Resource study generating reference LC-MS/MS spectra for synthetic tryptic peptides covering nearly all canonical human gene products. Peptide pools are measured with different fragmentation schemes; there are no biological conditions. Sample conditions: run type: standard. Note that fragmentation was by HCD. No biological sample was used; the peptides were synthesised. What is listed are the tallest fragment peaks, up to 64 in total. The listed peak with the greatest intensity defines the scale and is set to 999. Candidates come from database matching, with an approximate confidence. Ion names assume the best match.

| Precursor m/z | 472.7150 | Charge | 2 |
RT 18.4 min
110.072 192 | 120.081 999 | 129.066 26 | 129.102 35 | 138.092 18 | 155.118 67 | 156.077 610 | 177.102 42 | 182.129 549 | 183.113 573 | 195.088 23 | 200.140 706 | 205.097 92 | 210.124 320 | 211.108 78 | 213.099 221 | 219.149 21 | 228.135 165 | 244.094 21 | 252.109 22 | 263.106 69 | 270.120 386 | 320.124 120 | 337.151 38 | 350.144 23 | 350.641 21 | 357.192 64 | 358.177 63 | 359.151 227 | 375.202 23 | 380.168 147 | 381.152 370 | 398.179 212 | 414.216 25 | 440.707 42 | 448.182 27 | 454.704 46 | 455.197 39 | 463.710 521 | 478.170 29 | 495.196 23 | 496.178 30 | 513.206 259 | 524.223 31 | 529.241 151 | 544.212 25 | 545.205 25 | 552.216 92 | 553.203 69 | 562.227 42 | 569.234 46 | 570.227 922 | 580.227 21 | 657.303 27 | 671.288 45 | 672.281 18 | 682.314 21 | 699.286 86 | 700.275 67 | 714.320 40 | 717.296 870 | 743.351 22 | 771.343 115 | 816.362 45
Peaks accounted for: 156.08 y1 | 213.10 y2 | 270.12 y3 | 398.18 y4 | 513.21 y5 | 570.23 y6 | 717.30 y7 | 359.15 y7(2+) | 816.36 y8 | 228.14 b2 | 375.20 b3 | 195.09 y2-18 | 252.11 y3-18 | 380.17 y4-18 | 381.15 y4-17 | 495.20 y5-18 | 496.18 y5-17 | 552.22 y6-18 | 553.20 y6-17 | 699.29 y7-18 | 700.28 y7-17 | 350.14 y7-18(2+) | 350.64 y7-17(2+) | 210.12 b2-18 | 211.11 b2-17 | 357.19 b3-18 | 358.18 b3-17 | 414.22 b4-18 | 529.24 b5-18 | 657.30 b6-18 | 714.32 b7-18 | 771.34 b8-18 | 200.14 a2 | 463.71 precursor-18(2+) | 177.10 internal FG-28 | 205.10 internal FG | 244.09 internal DQ | 320.12 internal FGD | 448.18 internal FGDQ | 110.07 immonium H | 120.08 immonium F
ID: QVFGDQGGH
ID confidence: very high, 99%
Modified residues: none
Molecular formula: C40H57N13O14
Theoretical neutral mass: 943.4148 Da
Share of listed intensity explained: 82%
Backbone bonds with an ion: 8 of 8
Order not shown by the fragments: none